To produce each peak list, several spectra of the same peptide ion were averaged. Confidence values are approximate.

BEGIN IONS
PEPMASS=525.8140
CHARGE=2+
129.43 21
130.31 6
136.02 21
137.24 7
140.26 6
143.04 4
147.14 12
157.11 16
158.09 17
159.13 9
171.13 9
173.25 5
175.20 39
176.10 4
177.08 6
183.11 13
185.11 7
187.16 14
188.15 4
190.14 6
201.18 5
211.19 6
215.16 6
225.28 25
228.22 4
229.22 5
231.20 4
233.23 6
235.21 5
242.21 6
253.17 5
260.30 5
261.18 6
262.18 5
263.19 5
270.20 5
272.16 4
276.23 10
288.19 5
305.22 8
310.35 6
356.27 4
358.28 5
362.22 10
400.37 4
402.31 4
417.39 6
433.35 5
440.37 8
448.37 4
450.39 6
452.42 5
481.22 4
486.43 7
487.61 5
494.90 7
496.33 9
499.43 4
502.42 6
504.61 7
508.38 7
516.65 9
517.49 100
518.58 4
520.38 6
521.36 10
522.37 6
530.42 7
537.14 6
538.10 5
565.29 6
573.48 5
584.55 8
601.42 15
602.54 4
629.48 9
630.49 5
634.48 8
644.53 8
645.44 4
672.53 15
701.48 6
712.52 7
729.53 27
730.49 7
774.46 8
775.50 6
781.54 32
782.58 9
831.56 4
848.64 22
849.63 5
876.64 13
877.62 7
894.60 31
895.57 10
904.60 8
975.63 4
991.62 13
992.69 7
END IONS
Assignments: 175.20 -> y1 +R; 450.39 -> y4 +AGF; 521.36 -> y5 +A; 634.48 -> y6 +L; 781.54 -> y7 +F; 894.60 -> y8 +I; 270.20 -> b2 +RI; 417.39 -> b3 +F; 530.42 -> b4 +L; 601.42 -> b5 +A; 672.53 -> b6 +A; 729.53 -> b7 +G; 876.64 -> b8 +F; 157.11 -> y1-H2O; 158.09 -> y1-NH3; 305.22 -> y2-NH3; 362.22 -> y3-NH3; 253.17 -> b2-NH3; 400.37 -> b3-NH3; 712.52 -> b7-NH3; 242.21 -> a2; 573.48 -> a5; 644.53 -> a6; 848.64 -> a8; 602.54 -> b5 isotope; 730.49 -> b7 isotope; 782.58 -> y7 isotope; 895.57 -> y8 isotope
Peptide candidates: {"RIFLAAGFR": "99%"}
Chemical formula: C50H79N15O10
From protein: TRIBOA-glucoside O-methyltransferase BX7 (BX7, B1P123)
Residues: 360-368
Species: Zea mays
Residues the ladder does not order: none

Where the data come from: The sample material stems from Zea mays. Note that fragmentation was by HCD. Fragments were measured at unit resolution, so match them within 0.5 m/z.